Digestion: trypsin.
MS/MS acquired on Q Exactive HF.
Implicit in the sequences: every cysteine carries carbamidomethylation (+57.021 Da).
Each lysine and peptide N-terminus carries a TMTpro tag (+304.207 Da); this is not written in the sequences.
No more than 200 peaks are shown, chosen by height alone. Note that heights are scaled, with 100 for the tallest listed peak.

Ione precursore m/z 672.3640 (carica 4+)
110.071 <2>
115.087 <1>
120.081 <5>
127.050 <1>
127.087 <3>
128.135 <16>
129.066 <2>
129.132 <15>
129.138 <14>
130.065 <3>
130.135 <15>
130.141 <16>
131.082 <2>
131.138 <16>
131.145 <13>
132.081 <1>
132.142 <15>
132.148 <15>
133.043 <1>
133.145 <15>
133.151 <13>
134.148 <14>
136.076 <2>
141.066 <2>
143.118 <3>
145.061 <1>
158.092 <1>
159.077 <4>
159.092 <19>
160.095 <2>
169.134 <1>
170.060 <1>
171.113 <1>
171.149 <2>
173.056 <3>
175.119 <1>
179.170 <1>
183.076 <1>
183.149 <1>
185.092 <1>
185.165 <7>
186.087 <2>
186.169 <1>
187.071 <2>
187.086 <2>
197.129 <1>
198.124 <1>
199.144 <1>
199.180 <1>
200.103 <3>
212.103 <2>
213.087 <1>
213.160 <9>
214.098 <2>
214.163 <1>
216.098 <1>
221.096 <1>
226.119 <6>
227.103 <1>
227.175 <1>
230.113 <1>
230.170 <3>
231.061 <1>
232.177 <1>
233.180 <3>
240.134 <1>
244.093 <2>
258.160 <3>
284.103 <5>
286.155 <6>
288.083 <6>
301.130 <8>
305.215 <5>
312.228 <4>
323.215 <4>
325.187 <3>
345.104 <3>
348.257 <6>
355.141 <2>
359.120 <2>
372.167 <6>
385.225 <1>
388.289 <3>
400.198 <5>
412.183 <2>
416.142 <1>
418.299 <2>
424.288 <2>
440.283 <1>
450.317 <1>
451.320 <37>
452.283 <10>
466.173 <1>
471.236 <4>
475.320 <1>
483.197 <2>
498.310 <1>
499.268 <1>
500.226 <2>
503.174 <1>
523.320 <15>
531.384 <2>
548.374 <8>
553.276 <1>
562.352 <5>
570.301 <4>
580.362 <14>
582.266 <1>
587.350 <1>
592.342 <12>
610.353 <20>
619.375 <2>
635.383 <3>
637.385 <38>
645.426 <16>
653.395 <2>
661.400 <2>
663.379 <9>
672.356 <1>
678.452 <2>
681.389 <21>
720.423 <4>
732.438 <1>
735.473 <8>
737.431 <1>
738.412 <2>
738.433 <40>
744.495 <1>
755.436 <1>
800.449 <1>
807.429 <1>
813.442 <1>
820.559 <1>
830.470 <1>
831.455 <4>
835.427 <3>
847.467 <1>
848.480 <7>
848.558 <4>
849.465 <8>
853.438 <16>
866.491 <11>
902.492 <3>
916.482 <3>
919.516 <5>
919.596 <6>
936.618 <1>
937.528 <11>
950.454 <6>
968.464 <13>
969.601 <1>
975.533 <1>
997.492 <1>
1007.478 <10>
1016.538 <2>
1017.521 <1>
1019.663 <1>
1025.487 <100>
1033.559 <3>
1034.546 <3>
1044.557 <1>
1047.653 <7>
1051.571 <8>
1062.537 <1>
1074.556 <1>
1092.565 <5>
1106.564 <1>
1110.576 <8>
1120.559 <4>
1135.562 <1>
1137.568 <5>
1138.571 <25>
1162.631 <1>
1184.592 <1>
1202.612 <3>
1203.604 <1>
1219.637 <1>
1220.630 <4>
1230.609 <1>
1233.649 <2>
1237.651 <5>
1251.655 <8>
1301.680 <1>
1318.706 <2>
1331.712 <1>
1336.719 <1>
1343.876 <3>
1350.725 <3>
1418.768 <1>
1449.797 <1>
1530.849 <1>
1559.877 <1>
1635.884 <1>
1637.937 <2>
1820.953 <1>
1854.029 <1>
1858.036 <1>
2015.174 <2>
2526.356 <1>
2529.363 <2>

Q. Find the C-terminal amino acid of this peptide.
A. K, that is, lysine.

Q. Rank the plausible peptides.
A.
1. FASAGDDGIIVVWNAQTGEK (0.99)

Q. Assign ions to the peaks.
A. 120.08 (immonium F) | 128.14 (reporter) | 129.07 (int(AG)) | 129.13 (reporter) | 129.14 (reporter) | 130.14 (reporter) | 130.14 (reporter) | 131.08 (int(AS-CO)) | 131.14 (reporter) | 131.15 (reporter) | 132.14 (reporter) | 132.15 (reporter) | 133.15 (reporter) | 133.15 (reporter) | 134.15 (reporter) | 141.07 (int(AS-H2O)) | 143.12 (int(GI-CO)) | 145.06 (int(GD-CO)) | 158.09 (int(NA-CO)) | 159.08 (int(AS)) | 159.09 (immonium W) | 160.10 (immonium W+i) | 171.11 (int(GI)) | 171.15 (int(VV-CO)) | 173.06 (int(GD)) | 185.17 (int(IV-CO)) | 186.09 (int(NA)) | 186.17 (int(IV-CO)+i) | 187.07 (int(GE)) | 199.14 (int(VV)) | 199.18 (int(II-CO)) | 200.10 (int(AQ)) | 212.10 (int(QT-H2O)) | 213.16 (int(IV)) | 214.16 (int(IV)+i) | 216.10 (int(SAG)) | 227.18 (int(II)) | 230.11 (int(QT)) | 231.06 (int(DD)) | 244.09 (int(AGD)) | 258.16 (int(VW-CO)) | 286.16 (int(VW)) | 288.08 (int(GDD)) | 301.13 (int(WN)) | 305.22 (intact tag) | 312.23 (int(IVV)) | 345.10 (int(GDDG)) | 359.12 (int(AGDD)) | 372.17 (int(WNA)) | 385.23 (int(VVW)) | 400.20 (int(VWN)) | 424.29 (a1) | 451.32 (y1) | 452.28 (b1) | 471.24 (int(VWNA)) | 498.31 (int(IVVW)) | 499.27 (int(VVWN)) | 500.23 (int(WNAQ)) | 523.32 (b2) | 562.35 (y2-H2O) | 580.36 (y2) | 592.34 (b3-H2O) | 610.35 (b3) | 619.38 (y3-H2O) | 637.39 (y3) | 653.40 (a4) | 663.38 (b4-H2O) | 681.39 (b4) | 720.42 (y4-H2O) | 738.41 (b5) | 738.43 (y4) | 835.43 (b6-H2O) | 848.48 (y5-H2O) | 849.47 (y5-NH3) | 853.44 (b6) | 866.49 (y5) | 919.52 (y6-H2O) | 937.53 (y6) | 950.45 (b7-H2O) | 968.46 (b7) | 997.49 (a8) | 1007.48 (b8-H2O) | 1025.49 (b8) | 1033.56 (y7-H2O) | 1034.55 (y7-NH3) | 1051.57 (y7) | 1110.58 (a9) | 1120.56 (b9-H2O) | 1138.57 (b9) | 1219.64 (y8-H2O) | 1220.63 (y8-NH3) | 1233.65 (b10-H2O) | 1237.65 (y8) | 1251.66 (b10) | 1318.71 (y9-H2O) | 1336.72 (y9) | 1350.73 (b11) | 1418.77 (y10-NH3) | 1449.80 (b12) | 1530.85 (y11-H2O) | 1635.88 (b13) | 1820.95 (b15)
Apparently also in the isolation window: LLFGIAQPQVPPK/3 at m/z 672.75, with 531.38 (b2) | 548.37 (y2) | 645.43 (y3) | 678.45 (b3) | 735.47 (b4) | 744.50 (y4) | 848.56 (b5) | 919.60 (b6) | 969.60 (y6) | 1047.65 (b7)